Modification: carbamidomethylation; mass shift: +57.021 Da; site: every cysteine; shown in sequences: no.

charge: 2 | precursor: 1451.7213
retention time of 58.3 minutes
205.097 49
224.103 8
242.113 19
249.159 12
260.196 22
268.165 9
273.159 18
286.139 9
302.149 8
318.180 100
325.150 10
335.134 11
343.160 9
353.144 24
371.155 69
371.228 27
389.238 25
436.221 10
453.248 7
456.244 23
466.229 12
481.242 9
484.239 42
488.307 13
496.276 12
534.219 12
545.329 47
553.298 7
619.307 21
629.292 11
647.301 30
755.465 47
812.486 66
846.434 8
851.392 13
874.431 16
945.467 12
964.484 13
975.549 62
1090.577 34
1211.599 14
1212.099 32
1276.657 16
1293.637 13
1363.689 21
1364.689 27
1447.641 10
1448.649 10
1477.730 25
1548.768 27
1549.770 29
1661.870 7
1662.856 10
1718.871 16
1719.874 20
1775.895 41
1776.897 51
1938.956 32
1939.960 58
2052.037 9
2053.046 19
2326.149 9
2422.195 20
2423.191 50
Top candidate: GFIYPGSEIYGGLANSWDYGPLGVELK (secure, 99%)
Molecular formula: C137H196N30O40 | Theoretical neutral mass: 2901.4225 Da | Mass error: +1.9 ppm | Intensity explained: 81% | Bond coverage: 19 of 26 | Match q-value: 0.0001 | Source protein: Glycine--tRNA ligase (glyQS, A3DF15) | Organism: Acetivibrio thermocellus | Measured neutral mass: 2901.428 Da
Fragment matches: 318.180 -> b3, 371.155 -> int(PGSE), 812.486 -> y8, 975.549 -> y9, 1939.960 -> y18 M+1, 1776.897 -> y17 M+1, 2423.191 -> y23 M+1, 205.097 -> b2, 755.465 -> y7, 545.329 -> y5, 484.239 -> int(PGSEI), 1775.895 -> y17, 1090.577 -> y10, 1212.099 -> y23^2 M+1, 1938.956 -> y18, 647.301 -> int(PGSEIY), 1549.770 -> y14 M+1, 371.228 -> y3-H2O, 1364.689 -> y12 M+1, 1548.768 -> y14, 389.238 -> y3, 1477.730 -> y13, 260.196 -> y2, 1363.689 -> y12, 1719.874 -> y16 M+1, 2422.195 -> y23, 2053.046 -> y19 M+1, 242.113 -> int(PGS), 1718.871 -> y16, 1276.657 -> y11, 1211.599 -> y23^2, 851.392 -> b8, 488.307 -> y4, 964.484 -> b9, 496.276 -> int(PLGVE), 268.165 -> int(GPL), 481.242 -> b4, 286.139 -> int(GVE), 2052.037 -> y19, 224.103 -> int(PGS-H2O), 453.248 -> a4

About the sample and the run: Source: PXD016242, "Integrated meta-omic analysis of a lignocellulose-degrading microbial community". Recorded for this sample: organism: SEM1b microbial consortium (Ruminiclostridium thermocellum, Coprothermobacter proteolyticus, Methanothermobacter thermautotrophicus and others); material: cells from culture; medium: spruce cellulose medium; time: 18 h. Protease used: trypsin. Instrument used: Q Exactive. Fragmentation used: HCD.